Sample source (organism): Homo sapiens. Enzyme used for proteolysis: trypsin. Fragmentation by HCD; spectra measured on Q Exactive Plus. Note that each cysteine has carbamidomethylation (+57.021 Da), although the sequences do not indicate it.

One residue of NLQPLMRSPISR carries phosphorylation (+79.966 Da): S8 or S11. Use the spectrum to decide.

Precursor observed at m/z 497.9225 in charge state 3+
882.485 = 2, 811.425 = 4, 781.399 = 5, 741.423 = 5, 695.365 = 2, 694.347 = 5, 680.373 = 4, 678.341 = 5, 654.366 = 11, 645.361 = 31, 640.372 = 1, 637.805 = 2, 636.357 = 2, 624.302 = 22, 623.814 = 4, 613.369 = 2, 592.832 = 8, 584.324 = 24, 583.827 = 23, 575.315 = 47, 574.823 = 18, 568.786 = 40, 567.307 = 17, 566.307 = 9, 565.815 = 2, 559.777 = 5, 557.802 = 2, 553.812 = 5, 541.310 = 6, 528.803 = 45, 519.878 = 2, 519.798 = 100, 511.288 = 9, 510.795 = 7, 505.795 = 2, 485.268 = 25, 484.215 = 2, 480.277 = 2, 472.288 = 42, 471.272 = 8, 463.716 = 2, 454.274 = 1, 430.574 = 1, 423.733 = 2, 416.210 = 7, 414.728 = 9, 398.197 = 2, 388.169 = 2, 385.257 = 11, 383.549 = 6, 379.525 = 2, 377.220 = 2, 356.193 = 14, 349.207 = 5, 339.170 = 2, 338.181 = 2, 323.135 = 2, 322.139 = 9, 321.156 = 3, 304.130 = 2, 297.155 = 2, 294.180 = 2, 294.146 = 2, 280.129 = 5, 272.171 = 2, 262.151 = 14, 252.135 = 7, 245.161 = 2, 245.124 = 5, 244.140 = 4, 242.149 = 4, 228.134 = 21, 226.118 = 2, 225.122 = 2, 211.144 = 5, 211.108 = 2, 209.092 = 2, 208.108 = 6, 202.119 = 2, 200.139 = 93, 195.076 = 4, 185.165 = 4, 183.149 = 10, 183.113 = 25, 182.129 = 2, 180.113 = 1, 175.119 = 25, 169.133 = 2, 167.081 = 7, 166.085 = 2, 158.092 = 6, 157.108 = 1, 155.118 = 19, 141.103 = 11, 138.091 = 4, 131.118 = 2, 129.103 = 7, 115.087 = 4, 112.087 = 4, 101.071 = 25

Judged by y2 at 262.151 and y4 at 472.288, the fit is to S8 and not to S11. NLQPLMRS(+79.97)PISR, with S8 as the site.

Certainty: secure
Peak labels:
519.798 y9-H3PO4^2+
200.139 a2
472.288 y4
568.786 y9^2+
101.071 Imm-Q
175.119 y1
584.324 y10-H3PO4^2+ iso1
583.827 y10-H3PO4^2+
624.302 y10-NH3^2+
228.134 b2
262.151 y2
356.193 b3
183.149 PL-CO internal
414.728 y7-H3PO4^2+
471.272 y8-H3PO4^2+
541.310 y5-H3PO4
158.092 y1-NH3
349.207 y6-H3PO4^2+
211.144 PL internal
559.777 y9-H2O^2+
245.124 y2-NH3
112.087 Imm-R-NH3
244.140 y2-H2O
242.149 LQ internal
623.814 y10-H2O^2+
338.181 b3-H2O
398.197 y6^2+
463.716 y7^2+
211.108 b2-NH3
379.525 y9^3+
339.170 b3-NH3
226.118 QP internal
640.372 y11-H3PO4^2+
454.274 y4-H2O
157.108 y1-H2O